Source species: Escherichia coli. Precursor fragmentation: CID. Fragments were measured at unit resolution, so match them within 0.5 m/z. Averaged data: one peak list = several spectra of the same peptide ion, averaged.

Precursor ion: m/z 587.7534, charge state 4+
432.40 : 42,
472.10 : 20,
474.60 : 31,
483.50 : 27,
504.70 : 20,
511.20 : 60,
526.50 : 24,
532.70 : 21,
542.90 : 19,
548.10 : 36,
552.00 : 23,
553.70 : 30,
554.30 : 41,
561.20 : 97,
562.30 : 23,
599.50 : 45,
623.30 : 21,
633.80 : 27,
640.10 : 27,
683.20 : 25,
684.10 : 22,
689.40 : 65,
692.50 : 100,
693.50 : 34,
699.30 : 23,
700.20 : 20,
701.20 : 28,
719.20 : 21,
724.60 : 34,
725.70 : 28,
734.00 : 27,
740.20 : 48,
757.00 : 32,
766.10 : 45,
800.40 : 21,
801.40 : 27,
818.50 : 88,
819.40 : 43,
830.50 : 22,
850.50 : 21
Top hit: IGEVHDGAATMDWM[Oxidation]EQEQER - 80% / IGEVHDGAATM[Oxidation]DWMEQEQER - 20%
The doubt is over which residue is modified.
Organism: Escherichia coli
Fragment annotation under the best match:
432.40 y3
483.50 y7++
561.20 y4
562.30 y4 M+1
599.50 b12++
689.40 y5
692.50 b13++
699.30 y10++
766.10 b14++
800.40 y6-H2O
801.40 y6-NH3
818.50 y6
819.40 y6 M+1
830.50 b15++
850.50 b9